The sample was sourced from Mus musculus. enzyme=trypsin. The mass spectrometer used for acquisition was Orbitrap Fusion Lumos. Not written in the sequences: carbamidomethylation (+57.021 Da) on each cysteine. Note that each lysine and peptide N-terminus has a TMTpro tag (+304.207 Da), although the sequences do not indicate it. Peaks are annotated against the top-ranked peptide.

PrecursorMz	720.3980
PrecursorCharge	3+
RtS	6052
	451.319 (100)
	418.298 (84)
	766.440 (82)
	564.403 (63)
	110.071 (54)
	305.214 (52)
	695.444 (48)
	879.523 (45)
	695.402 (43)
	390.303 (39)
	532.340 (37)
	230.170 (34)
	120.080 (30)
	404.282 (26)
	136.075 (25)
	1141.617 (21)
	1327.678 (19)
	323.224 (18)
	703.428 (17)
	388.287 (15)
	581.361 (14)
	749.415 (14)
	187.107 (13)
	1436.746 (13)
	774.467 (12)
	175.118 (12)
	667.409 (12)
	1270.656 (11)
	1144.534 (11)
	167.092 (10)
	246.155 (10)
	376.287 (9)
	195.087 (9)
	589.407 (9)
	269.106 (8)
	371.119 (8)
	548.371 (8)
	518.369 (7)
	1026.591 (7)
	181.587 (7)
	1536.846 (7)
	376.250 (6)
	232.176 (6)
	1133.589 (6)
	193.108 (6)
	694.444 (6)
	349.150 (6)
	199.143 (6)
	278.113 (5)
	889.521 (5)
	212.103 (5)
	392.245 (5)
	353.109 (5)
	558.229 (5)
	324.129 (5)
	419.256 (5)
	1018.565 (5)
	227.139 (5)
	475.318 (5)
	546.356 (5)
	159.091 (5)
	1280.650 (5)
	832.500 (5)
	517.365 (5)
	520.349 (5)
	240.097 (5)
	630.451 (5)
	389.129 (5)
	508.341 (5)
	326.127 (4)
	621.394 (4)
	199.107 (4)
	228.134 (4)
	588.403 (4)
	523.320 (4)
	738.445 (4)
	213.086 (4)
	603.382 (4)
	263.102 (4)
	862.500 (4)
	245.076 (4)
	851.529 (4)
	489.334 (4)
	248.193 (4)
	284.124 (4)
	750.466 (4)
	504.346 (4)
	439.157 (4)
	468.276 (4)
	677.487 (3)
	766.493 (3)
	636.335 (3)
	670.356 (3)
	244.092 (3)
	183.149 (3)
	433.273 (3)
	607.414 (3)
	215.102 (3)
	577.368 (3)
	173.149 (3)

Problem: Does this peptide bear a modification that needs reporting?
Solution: No modifications to list.

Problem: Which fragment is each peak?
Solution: y1+ at 451.319, y2+ at 564.403, y3+ at 695.444, y4+ at 832.500, y5+ at 889.521, y6+ at 1018.565, y7+ at 1133.589, y8+ at 1280.650, b1+ at 418.298, b2+ at 532.340, b3+ at 695.402, b4+ at 766.440, b5+ at 879.523, b6+ at 1026.591, b7+ at 1141.617, b8+ at 1270.656, b9+ at 1327.678, b4-NH3+ at 749.415, b5-NH3+ at 862.500, a1+ at 390.303, a2+ at 504.346, a3+ at 667.409, a4+ at 738.445, a5+ at 851.529, internal GH-CO at 167.092, internal GH at 195.087, internal DE at 245.076, internal FD at 263.102, internal HM at 269.106, internal NY at 278.113, internal EGH at 324.129, internal GHM at 326.127, internal NYA at 349.150, internal DEGH at 439.157, H immonium at 110.071, F immonium at 120.080, Y immonium at 136.075, whole tag at 305.214

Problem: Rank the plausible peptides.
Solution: LNYAIFDEGHMLK
Confidence in the match: very strong, 99%